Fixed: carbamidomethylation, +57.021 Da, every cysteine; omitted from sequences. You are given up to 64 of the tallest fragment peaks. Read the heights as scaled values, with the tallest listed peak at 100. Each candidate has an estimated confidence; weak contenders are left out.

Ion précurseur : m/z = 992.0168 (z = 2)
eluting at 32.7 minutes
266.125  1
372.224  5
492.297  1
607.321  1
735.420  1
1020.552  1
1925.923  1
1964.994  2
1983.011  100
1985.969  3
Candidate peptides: {"HQILDKDAVFQNMAPGAK": 0.90}
Modifications: none
Chemical formula: C87H139N25O26S
Calculated monoisotopic mass: 1982.0044 Da
Precursor error: +7.4 ppm
Bonds covered: 6 of 17
Protein's organism: Caulobacter vibrioides
Neutral mass: 1982.019 Da
Stretches of unproven order: H1-Q2, D7-V9, F10-A14, P15-K18
What each peak is: 266.125 = b2; 372.224 = y4; 492.297 = b4; 607.321 = b5; 735.420 = b6; 1020.552 = b9; 1983.011 = precursor

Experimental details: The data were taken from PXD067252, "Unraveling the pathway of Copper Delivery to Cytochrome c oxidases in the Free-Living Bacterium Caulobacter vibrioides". Taxonomy: Caulobacter vibrioides NA1000. Proteins were digested with trypsin. Source instrument: timsTOF Pro.